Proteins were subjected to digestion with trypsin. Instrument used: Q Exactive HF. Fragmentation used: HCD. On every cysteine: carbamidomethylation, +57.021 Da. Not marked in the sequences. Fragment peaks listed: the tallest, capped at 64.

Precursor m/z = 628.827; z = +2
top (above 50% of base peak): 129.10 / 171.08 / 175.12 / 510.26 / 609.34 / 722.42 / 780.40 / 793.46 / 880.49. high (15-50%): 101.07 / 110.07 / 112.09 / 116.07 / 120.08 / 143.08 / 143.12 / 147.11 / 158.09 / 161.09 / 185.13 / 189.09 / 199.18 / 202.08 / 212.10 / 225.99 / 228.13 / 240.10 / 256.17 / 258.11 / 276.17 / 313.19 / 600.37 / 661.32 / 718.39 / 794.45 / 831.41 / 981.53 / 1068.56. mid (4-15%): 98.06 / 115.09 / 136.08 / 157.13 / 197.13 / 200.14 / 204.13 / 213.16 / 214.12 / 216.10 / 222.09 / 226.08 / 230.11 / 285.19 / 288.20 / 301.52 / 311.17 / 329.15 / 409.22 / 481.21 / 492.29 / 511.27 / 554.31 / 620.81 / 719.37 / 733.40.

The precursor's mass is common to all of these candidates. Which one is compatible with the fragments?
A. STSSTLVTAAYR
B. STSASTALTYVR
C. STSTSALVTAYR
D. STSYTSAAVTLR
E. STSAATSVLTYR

Option: C; peptide: STSTSALVTAYR.

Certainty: confident, 99%
Annotation: 175.12 y1 | 880.49 y8 | 609.34 y5 | 722.42 y6 | 510.26 y4 | 171.08 b2-H2O | 793.46 y7 | 189.09 b2 | 1068.56 y10 | 161.09 a2 | 258.11 b3-H2O | 981.53 y9 | 158.09 y1-NH3 | 112.09 immonium R-NH3 | 409.22 y3 | 136.08 immonium Y